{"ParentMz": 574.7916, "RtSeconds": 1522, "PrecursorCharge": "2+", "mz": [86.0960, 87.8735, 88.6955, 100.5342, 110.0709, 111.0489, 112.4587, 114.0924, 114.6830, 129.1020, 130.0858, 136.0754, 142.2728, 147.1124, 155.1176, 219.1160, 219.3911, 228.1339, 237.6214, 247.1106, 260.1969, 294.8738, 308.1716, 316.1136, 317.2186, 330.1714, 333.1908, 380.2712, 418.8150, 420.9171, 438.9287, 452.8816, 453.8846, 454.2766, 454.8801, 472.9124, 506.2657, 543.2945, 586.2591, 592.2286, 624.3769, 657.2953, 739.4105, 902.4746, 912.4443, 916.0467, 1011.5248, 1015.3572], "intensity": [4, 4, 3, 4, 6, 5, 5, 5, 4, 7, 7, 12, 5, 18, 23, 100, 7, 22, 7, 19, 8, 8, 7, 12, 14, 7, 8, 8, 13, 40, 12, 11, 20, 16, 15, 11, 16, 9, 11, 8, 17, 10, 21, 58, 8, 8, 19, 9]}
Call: M[Oxidation]VYDVAHAVK (firm)
Modified residues: oxidation on M1 | Molecular formula: C51H81N13O15S | Calculated monoisotopic mass: 1147.5696 Da | Precursor error: -0.8 ppm | Bond coverage: 6 of 9 | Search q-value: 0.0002 | Protein match: Dihydroorotate dehydrogenase (pyrD, A0A2G9IET6) | Protein positions: 227-236 | Observed mass: 1147.569 Da | Order taken from the database: M1-V2, V5-A6, A8-V9
Peak identities: 110.0709 = immonium H; 129.1020 = y1-H2O+; 130.0858 = y1-NH3+; 136.0754 = immonium Y; 147.1124 = y1+; 219.1160 = a2+; 247.1106 = b2+; 308.1716 = int VAH; 317.2186 = y3+; 454.2766 = y4+; 624.3769 = y6+; 739.4105 = y7+; 902.4746 = y8+

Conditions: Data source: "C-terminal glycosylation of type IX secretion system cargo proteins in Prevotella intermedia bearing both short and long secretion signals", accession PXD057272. Taxonomy: Prevotella intermedia ATCC 25611 = DSM 20706. Sample conditions: strain: ATCC 25611; medium: brain-heart infusion and tryptic soy broth with hemin, vitamin K and cysteine; time: 24 h growth. Proteolysis: trypsin. MS instrument: Orbitrap Fusion Lumos.